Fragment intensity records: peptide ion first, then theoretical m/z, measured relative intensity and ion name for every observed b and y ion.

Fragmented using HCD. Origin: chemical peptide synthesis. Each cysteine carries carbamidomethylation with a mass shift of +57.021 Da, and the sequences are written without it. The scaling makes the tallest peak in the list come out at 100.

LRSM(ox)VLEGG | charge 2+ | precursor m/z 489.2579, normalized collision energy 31
845.455 = 43 b(7)
716.412 = 57 b(6)
603.328 = 100 b(5)
504.260 = 33 b(4)
423.231 = 2 b(7)^2
375.187 = 2 y(4)
358.710 = 3 b(6)^2
357.224 = 2 b(3)
302.168 = 8 b(5)^2
270.192 = 3 b(2)
262.103 = 7 y(3)
252.634 = 10 b(4)^2
133.061 = 56 y(2)

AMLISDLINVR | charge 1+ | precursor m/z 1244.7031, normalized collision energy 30
1070.591 = 8 b(10)
1042.625 = 6 y(9)
857.480 = 6 b(8)
744.396 = 13 b(7)
729.425 = 3 y(6)
631.312 = 21 b(6)
614.398 = 100 y(5)
501.314 = 4 y(4)
388.230 = 6 y(3)
316.169 = 11 b(3)
274.187 = 6 y(2)
203.085 = 4 b(2)
175.119 = 21 y(1)

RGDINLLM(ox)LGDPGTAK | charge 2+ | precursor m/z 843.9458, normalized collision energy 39
1214.620 = 13 b(11)
1042.571 = 1 b(9)
929.487 = 9 b(8)
782.452 = 23 b(7)
669.368 = 22 b(6)
645.320 = 2 y(7)
556.284 = 17 b(5)
473.272 = 100 y(5)
442.241 = 6 b(4)
376.219 = 17 y(4)
329.157 = 36 b(3)
319.198 = 15 y(3)
218.150 = 32 y(2)
214.130 = 2 b(2)
147.113 = 30 y(1)

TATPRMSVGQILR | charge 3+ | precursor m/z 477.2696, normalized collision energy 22
844.435 = 2 b(8)
745.366 = 2 b(7)
685.436 = 1 y(6)
664.877 = 11 y(12)^2
629.358 = 100 y(11)^2
586.367 = 11 y(5)
578.835 = 46 y(10)^2
529.346 = 3 y(4)
401.287 = 5 y(3)
293.687 = 2 y(5)^2
288.203 = 2 y(2)
274.140 = 7 b(3)
173.092 = 21 b(2)

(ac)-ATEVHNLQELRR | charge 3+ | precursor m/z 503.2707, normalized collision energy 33
928.532 = 2 y(7)
814.489 = 2 y(6)
701.405 = 2 y(5)
697.879 = 39 y(11)^2
667.347 = 2 b(11)^2
647.355 = 45 y(10)^2
582.833 = 76 y(9)^2
580.273 = 1 b(5)
573.347 = 2 y(4)
533.299 = 100 y(8)^2
464.770 = 32 y(7)^2
444.304 = 3 y(3)
407.748 = 5 y(6)^2
351.206 = 1 y(5)^2
344.145 = 9 b(3)
222.656 = 10 y(3)^2
215.103 = 12 b(2)
175.119 = 19 y(1)

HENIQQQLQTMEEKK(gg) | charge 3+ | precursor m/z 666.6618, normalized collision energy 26
1248.625 = 3 y(9)
1120.567 = 22 y(8)
1119.554 = 8 b(9)
1007.483 = 41 y(7)
991.496 = 31 b(8)
879.424 = 100 y(6)
878.411 = 61 b(7)
778.376 = 35 y(5)
750.353 = 29 b(6)
647.336 = 33 y(4)
622.294 = 59 b(5)
610.805 = 21 b(10)^2
560.787 = 6 y(8)^2
518.293 = 14 y(3)
504.245 = 3 y(7)^2
496.251 = 25 b(8)^2
494.236 = 32 b(4)
440.216 = 19 y(6)^2
439.709 = 48 b(7)^2
389.251 = 11 y(2)
381.152 = 7 b(3)
375.680 = 29 b(6)^2
311.651 = 13 b(5)^2
267.109 = 4 b(2)
261.156 = 17 y(1)